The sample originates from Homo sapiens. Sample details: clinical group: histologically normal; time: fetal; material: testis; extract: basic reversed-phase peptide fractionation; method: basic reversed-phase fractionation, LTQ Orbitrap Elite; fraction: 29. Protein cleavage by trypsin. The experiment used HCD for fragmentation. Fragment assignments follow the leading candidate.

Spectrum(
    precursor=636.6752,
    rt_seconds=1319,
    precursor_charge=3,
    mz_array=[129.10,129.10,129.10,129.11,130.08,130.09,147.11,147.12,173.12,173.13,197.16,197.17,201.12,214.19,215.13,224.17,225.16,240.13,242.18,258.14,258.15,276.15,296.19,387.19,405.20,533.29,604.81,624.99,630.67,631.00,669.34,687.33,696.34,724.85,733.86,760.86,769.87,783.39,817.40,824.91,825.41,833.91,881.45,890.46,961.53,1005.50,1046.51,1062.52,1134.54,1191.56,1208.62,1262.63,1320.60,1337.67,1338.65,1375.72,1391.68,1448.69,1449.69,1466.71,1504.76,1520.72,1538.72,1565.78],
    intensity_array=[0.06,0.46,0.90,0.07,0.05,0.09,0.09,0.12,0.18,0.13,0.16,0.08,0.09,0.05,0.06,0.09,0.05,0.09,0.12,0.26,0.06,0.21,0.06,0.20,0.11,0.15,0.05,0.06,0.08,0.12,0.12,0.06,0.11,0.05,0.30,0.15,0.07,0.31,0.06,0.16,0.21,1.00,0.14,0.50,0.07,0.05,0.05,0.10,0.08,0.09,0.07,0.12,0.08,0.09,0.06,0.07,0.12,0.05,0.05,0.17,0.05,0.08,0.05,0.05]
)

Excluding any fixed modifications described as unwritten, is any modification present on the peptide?
No, there is none to report.

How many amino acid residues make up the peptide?
Residues: 15.

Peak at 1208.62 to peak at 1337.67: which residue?
With a residue mass of 129.04, glutamate (E) matches the gap of 129.05.

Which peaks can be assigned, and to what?
405.20 -> y3, 533.29 -> y4, 1208.62 -> y9, 604.81 -> y9(2+), 1337.67 -> y10, 669.34 -> y10(2+), 1466.71 -> y11, 733.86 -> y11(2+), 1565.78 -> y12, 783.39 -> y12(2+), 833.91 -> y13(2+), 890.46 -> y14(2+), 1375.72 -> b11, 881.45 -> b14(2+), 130.09 -> y1-NH3, 387.19 -> y3-H2O, 1448.69 -> y11-H2O, 1449.69 -> y11-NH3, 724.85 -> y11-H2O(2+), 824.91 -> y13-H2O(2+), 825.41 -> y13-NH3(2+), 630.67 -> p-H2O(3+), 631.00 -> p-NH3(3+)

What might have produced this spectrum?
KLTVEENYRLEKEEK - almost certain

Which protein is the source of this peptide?
Melanoma inhibitory activity protein 2 (MIA2, Q96PC5), residues 1007 to 1021.